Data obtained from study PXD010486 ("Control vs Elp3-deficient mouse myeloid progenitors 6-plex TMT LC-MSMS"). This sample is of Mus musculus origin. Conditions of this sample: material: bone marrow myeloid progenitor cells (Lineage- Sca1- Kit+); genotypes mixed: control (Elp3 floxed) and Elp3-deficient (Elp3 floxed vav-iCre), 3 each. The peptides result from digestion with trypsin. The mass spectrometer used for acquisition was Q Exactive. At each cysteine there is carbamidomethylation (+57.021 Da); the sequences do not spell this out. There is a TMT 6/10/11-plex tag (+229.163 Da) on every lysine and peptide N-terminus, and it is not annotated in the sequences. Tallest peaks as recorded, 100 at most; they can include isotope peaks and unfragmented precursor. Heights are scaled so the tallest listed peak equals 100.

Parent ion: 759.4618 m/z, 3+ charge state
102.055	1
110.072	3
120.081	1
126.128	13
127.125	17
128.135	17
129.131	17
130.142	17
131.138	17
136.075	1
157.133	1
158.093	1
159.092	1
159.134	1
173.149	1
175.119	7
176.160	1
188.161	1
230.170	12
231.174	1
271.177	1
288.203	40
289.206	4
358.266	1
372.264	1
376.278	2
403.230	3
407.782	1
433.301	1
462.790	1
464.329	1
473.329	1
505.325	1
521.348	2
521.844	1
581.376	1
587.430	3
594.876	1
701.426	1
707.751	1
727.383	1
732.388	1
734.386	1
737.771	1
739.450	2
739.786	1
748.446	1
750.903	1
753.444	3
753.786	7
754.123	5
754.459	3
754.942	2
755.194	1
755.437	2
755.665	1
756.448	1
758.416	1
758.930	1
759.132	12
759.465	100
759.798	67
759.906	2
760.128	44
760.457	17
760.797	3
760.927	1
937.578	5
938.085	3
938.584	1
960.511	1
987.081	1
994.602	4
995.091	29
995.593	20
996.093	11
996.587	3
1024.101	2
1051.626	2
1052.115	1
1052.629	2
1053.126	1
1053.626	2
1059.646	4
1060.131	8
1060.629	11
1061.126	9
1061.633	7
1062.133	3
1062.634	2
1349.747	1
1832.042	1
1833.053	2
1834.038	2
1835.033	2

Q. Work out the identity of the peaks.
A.
175.12,y1 +R
288.20,y2 +I
403.23,y3 +D
1349.75,y9
587.43,b1 +K
372.26,b3²⁺ +GV
407.78,b4²⁺ +A
464.33,b5²⁺ +I
521.35,b6²⁺ +N
594.88,b7²⁺ +F
937.58,b11²⁺
995.09,b12²⁺ +D
1051.63,b13²⁺ +I
158.09,y1-NH3
271.18,y2-NH3
753.79,prec-NH3³⁺
759.47,prec³⁺
120.08,imm F
230.17,tag ion
126.13,reporter
127.13,reporter
128.14,reporter
129.13,reporter
130.14,reporter
131.14,reporter
231.17,tag ion iso1
289.21,y2 iso1
754.12,prec-NH3³⁺ iso1
754.46,prec-NH3³⁺ iso2
759.80,prec³⁺ iso1
760.13,prec³⁺ iso2
760.46,prec³⁺ iso3
938.09,b11²⁺ iso1
938.58,b11²⁺ iso2
995.59,b12²⁺ iso1
996.09,b12²⁺ iso2
996.59,b12²⁺ iso3

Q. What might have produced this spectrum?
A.
#1 KGVAINFVKNDDIR, confident

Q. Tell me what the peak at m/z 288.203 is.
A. At m/z 288.203: y2, corresponding to the last 2 residues (IR), charge 1+.

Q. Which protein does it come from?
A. Eukaryotic initiation factor 4A-III (Eif4a3, Q91VC3), residues 374 to 387 (not unique: other genes encoding it, 2).